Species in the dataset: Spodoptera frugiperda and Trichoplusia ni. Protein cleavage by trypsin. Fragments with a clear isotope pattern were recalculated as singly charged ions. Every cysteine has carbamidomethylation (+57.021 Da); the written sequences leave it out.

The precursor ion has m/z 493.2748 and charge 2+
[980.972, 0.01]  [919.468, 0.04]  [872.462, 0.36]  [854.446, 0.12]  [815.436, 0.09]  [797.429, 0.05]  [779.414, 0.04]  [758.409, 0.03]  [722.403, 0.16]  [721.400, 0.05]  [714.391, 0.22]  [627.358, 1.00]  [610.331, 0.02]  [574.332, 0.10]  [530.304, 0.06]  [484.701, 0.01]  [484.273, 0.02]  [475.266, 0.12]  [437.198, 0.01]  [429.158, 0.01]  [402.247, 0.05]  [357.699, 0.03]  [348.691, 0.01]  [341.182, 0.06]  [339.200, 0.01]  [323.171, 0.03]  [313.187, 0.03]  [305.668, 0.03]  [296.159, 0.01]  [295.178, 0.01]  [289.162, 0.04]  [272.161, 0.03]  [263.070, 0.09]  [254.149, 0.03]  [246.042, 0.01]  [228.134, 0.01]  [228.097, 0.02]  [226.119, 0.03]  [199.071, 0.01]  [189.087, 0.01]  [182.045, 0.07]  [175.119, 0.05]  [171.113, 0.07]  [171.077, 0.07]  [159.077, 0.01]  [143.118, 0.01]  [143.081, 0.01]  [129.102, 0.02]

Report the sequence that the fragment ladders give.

Precursor m/z = 493.2748, charge = 2+, neutral mass = 984.535 Da.

y-ion series, C-terminus onward, starting at 19.018 (water plus a proton):
y1 175.119: +156.101 = R
y2 289.162: +114.043 = N
y3 402.247: +113.085 = L/I
y4 530.304: +128.057 = Q
y5 627.358: +97.054 = P
y6 714.391: +87.033 = S
y7 815.436: +101.045 = T
y8 872.462: +57.026 = G
Spacing between the final y ion and MH+: 113.08 = L/I

Reading the b ions from the N-terminus, with a proton (1.007) as the start:
b2 171.113: +170.106 = a gap (could be A + V, or G + L/I, in either order)
b3 272.161: +101.048 = T

Match: LGTSPQINR, calculated mass 984.535 Da. Note that the steps do not separate L from I.

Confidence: high
Fragment matches: 175.119 y1+, 289.162 y2+, 402.247 y3+, 530.304 y4+, 627.358 y5+, 714.391 y6+, 357.699 y6++, 815.436 y7+, 872.462 y8+, 171.113 b2+, 272.161 b3+, 610.331 y5-NH3+, 305.668 y5-NH3++, 348.691 y6-H2O++, 797.429 y7-H2O+, 854.446 y8-H2O+, 254.149 b3-H2O+, 341.182 b4-H2O+, 143.118 a2+, 484.273 prec-H2O++, 159.077 int GT, 171.077 int TS-H2O, 189.087 int TS, 226.119 int PQ, 228.134 int IN, 339.200 int PQI